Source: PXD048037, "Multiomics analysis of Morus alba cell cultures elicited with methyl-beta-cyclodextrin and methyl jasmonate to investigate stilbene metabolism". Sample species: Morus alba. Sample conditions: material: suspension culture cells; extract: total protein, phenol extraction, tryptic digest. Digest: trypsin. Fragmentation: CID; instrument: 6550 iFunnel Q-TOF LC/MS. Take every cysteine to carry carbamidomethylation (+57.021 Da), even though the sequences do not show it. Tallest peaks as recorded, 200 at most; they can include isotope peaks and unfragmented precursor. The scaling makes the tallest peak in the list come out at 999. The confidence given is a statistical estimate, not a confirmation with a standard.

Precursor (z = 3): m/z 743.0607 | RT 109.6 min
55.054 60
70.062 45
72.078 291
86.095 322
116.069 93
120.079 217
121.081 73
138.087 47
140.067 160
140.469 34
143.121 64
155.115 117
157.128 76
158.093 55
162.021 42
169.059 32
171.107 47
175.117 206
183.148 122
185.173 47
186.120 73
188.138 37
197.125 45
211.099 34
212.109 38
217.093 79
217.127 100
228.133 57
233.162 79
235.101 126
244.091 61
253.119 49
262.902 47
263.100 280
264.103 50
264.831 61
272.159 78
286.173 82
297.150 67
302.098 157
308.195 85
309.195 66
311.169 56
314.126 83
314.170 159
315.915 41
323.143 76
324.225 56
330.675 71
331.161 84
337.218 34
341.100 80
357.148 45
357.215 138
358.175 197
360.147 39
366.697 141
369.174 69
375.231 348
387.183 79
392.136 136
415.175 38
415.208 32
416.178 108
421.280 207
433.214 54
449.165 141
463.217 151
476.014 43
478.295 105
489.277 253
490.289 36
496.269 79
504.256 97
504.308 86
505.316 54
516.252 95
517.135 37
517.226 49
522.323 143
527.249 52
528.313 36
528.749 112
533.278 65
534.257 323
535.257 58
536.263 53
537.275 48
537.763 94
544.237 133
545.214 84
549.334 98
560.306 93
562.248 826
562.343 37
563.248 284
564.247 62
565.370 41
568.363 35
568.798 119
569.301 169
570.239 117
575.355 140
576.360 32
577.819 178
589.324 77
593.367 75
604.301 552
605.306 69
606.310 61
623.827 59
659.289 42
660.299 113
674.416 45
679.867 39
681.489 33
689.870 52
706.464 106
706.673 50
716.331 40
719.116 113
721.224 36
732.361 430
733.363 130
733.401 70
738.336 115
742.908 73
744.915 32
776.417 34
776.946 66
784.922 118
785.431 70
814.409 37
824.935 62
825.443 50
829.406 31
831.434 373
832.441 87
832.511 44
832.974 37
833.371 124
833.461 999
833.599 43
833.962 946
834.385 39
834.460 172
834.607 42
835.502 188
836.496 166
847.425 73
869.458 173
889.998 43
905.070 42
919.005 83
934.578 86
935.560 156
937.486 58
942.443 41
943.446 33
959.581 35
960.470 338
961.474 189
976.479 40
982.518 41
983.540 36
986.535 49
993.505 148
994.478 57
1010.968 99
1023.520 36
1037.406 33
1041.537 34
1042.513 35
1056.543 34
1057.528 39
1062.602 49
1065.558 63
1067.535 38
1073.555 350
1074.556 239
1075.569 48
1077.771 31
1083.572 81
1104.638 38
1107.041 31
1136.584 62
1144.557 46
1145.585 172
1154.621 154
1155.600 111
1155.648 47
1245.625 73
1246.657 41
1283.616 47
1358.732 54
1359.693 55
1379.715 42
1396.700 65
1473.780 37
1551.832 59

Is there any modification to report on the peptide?
Negative.

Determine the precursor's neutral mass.
Applying (m/z − 1.00728) × 3 yields 2226.160 Da.

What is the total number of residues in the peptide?
20 residues.

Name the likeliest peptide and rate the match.
FDEGLPPILTALEVQDNSIR
Reliability: high, 99%

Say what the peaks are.
72.078 imm(V); 86.095 imm(L/I); 120.079 imm(F); 158.093 y1-NH3; 175.117 y1; 228.133 internal VQ; 244.091 internal QD; 263.100 b2; 264.103 b2 isotope; 286.173 internal LTA; 302.098 internal DEG; 308.195 internal LPP; 314.170 internal ALE; 324.225 internal PIL; 358.175 y6-NH3++; 375.231 y3; 392.136 b3; 421.280 internal LPPI; 449.165 b4; 489.277 y4; 522.323 internal PPILT; 534.257 a5; 535.257 a5 isotope; 537.275 y9++; 544.237 b5-H2O; 562.248 b5; 563.248 b5 isotope; 564.247 b5 2nd isotope; 593.367 internal PPILTA; 604.301 y5; 605.306 y5 isotope; 659.289 b6; 679.867 y12++; 732.361 y6; 733.363 y6 isotope; 738.336 b7-H2O; 776.417 y14-NH3++; 784.922 y14++; 814.409 y7-NH3; 824.935 y15-NH3++; 825.443 y15-NH3++ isotope; 831.434 y7; 832.441 y7 isotope; 833.461 y15++; 833.962 y15++ isotope; 834.460 y15++ 2nd isotope; 889.998 y16++; 942.443 y8-H2O; 943.446 y8-H2O isotope; 960.470 y8; 961.474 y8 isotope; 982.518 b9; 1056.543 y9-NH3; 1065.558 b10-H2O; 1073.555 y9; 1074.556 y9 isotope; 1083.572 b10; 1136.584 b11-H2O; 1154.621 b11; 1245.625 y11; 1358.732 y12; 1551.832 y14-NH3

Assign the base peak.
Assignment for m/z 833.461: y15++, i.e. the last 15 residues (PPILTALEVQDNSIR), charge 2+.

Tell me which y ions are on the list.
y1, y3, y4, y5, y6, y7, y8, y9, y11, y12, y14, y15 and y16.

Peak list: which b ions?
b2, b3, b4, b5, b6, b9, b10 and b11.

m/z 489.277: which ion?
m/z 489.277: y4, the last 4 residues (NSIR), charge 1+.